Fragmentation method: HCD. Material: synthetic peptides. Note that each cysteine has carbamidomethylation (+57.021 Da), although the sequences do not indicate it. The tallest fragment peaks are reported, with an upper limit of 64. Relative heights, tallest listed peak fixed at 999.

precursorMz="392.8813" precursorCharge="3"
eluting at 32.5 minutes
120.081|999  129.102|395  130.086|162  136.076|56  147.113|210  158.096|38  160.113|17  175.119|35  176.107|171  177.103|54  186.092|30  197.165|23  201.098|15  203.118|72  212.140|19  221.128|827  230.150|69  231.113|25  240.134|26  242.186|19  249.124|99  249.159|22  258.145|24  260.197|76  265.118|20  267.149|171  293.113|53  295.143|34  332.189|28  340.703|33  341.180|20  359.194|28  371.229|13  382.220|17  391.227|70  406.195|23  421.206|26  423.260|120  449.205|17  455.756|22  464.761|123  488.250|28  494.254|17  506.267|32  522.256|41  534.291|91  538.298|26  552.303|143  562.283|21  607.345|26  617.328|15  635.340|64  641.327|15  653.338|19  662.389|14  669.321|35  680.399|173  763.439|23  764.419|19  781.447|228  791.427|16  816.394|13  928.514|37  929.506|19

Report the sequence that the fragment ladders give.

With m/z 392.8813 and charge 3+, the precursor has a neutral mass of 1175.622 Da.

y series, read from the C-terminus, beginning at water plus a proton (19.018):
y1 147.113: +128.095 = K
y2 260.197: +113.084 = L/I
y3 423.260: +163.063 = Y
y4 552.303: +129.043 = E
y5 680.399: +128.096 = K
y6 781.447: +101.048 = T
y7 928.514: +147.067 = F
Gap from the last y ion to MH+: 248.12 = perhaps F + T (order unknown)

So far the sequence reads [248.12 Da]FTKEYLK, with masses in place of the unread parts. L is written for L/I.

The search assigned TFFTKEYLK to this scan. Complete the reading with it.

The gap of 248.12 is TF, calculated 248.116.
Peptide mass: 1175.623 Da (calculated).

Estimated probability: 0.99
Peak labels: y1 +K = 147.113 | y2 +L = 260.197 | y3 +Y = 423.260 | y4 +E = 552.303 | y5 +K = 680.399 | y5++ = 340.703 | y6 +T = 781.447 | y6++ = 391.227 | y7 +F = 928.514 | y7++ = 464.761 | y8++ +F = 538.298 | b2 +TF = 249.124 | y1-H2O = 129.102 | y1-NH3 = 130.086 | y2-H2O = 242.186 | y4-H2O = 534.291 | y5-H2O = 662.389 | y5-NH3++ = 332.189 | y6-H2O = 763.439 | y6-NH3 = 764.419 | y6-H2O++ = 382.220 | y7-H2O++ = 455.756 | b2-H2O = 231.113 | a2 = 221.128 | int. TK-H2O = 212.140 | int. TK = 230.150 | int. KE-H2O = 240.134 | int. KE = 258.145 | int. EY-CO = 265.118 | int. FF-CO = 267.149 | int. EY = 293.113 | int. FF = 295.143 | int. TKE-H2O = 341.180 | int. TKE = 359.194 | int. EYL = 406.195 | int. KEY = 421.206 | int. TKEY = 522.256 | imm(F) = 120.081 | imm(Y) = 136.076